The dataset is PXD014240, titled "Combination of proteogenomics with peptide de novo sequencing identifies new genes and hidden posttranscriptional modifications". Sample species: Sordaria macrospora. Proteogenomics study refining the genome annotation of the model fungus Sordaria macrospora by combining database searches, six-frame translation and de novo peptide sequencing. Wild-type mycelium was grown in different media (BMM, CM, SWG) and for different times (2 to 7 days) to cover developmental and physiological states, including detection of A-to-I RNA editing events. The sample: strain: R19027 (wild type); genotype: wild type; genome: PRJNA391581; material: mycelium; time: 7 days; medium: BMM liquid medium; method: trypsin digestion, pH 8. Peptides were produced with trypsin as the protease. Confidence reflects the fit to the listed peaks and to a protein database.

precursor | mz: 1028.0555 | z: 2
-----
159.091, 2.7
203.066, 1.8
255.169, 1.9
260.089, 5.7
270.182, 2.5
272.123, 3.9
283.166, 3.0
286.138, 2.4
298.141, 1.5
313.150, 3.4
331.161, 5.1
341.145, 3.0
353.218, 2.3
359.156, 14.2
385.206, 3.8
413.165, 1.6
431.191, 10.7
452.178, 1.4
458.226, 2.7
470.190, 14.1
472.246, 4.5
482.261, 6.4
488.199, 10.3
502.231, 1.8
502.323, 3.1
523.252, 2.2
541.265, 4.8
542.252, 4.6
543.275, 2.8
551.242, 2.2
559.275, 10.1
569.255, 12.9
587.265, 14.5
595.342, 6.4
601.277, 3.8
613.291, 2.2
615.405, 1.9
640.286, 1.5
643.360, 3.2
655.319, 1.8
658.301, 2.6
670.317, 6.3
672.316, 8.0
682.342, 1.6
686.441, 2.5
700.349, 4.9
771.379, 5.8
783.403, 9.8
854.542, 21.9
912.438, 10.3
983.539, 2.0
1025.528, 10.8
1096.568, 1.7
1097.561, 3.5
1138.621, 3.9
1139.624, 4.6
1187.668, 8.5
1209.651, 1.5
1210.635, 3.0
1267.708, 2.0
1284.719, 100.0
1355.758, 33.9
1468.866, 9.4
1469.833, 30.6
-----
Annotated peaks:
- 502.323: y4+
- 615.405: y5+
- 686.441: y6+
- 854.542: y8+
- 1187.668: y11+
- 1284.719: y12+
- 1355.758: y13+
- 488.199: b5+
- 587.265: b6+
- 700.349: b7+
- 771.379: b8+
- 1267.708: y12-NH3+
- 298.141: b3-H2O+
- 413.165: b4-H2O+
- 470.190: b5-H2O+
- 569.255: b6-H2O+
- 682.342: b7-H2O+
- 559.275: a6+
- 203.066: int. SD
- 260.089: int. SDG
- 270.182: int. GVI
- 272.123: int. DGV
- 353.218: int. PAAI
- 359.156: int. VSDG
- 385.206: int. DGVI
- 431.191: int. PGFE
- 482.261: int. PAAIE
- 595.342: int. PAAIEI
Ranked matches:
1. EVSDGVIAPGFEPAAIEILK 0.90
Share of listed intensity explained: 65%
Protein: MGS-like domain-containing protein (SMACR_05730, A0A8S8ZBR0)
Location: 336-355
Organism: Sordaria macrospora
Residues the ladder does not order: E1-G5, G10-E12, P13-A14, E17-K20